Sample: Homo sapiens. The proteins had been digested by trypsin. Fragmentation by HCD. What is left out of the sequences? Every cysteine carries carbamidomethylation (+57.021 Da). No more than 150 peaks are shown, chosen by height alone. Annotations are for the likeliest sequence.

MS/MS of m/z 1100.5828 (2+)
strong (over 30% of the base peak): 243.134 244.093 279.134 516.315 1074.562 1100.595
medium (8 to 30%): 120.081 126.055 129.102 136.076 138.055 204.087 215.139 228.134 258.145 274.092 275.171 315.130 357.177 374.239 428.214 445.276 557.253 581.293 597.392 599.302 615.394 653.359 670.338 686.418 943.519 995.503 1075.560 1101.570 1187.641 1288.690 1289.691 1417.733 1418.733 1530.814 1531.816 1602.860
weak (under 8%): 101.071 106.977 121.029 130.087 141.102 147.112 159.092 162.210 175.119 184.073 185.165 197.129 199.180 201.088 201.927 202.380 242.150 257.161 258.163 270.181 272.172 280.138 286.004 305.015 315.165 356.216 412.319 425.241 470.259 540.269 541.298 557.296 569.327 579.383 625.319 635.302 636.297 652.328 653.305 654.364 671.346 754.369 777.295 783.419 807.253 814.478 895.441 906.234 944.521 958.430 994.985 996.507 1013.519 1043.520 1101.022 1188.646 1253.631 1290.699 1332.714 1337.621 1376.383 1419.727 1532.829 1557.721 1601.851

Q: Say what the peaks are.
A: 147.112 is y1 +K | 275.171 is y2 +Q | 374.239 is y3 +V | 445.276 is y4 +A | 516.315 is y5 +A | 686.418 is y7 +AV | 814.478 is y8 +Q | 943.519 is y9 +E | 1074.562 is y10 +M | 1187.641 is y11 +L | 1288.690 is y12 +T | 1417.733 is y13 +E | 1530.814 is y14 +L | 1601.851 is y15 +A | 243.134 is b2 +EL | 356.216 is b3 +I | 470.259 is b4 +N | 599.302 is b5 +E | 670.338 is b6 +A | 783.419 is b7 +L | 1013.519 is b9 +ET | 129.102 is y1-H2O | 130.087 is y1-NH3 | 257.161 is y2-H2O | 258.145 is y2-NH3 | 581.293 is b5-H2O | 652.328 is b6-H2O | 653.305 is b6-NH3 | 895.441 is b8-NH3 | 995.503 is b9-H2O | 215.139 is a2 | 201.088 is EA internal | 228.134 is IN internal | 242.150 is AVA internal | 244.093 is NE internal | 315.130 is NEA internal | 357.177 is INE internal | 428.214 is INEA internal | 101.071 is imm Q | 671.346 is b6 isotope | 944.521 is y9 isotope | 996.507 is b9-H2O isotope | 1075.560 is y10 isotope | 1188.646 is y11 isotope | 1289.691 is y12 isotope | 1290.699 is y12 2nd isotope | 1418.733 is y13 isotope | 1419.727 is y13 2nd isotope | 1531.816 is y14 isotope | 1532.829 is y14 2nd isotope | 1602.860 is y15 isotope

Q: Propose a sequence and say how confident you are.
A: ELINEALETLMEQAVAAVQK
ID confidence: confident
Other possibilities: none found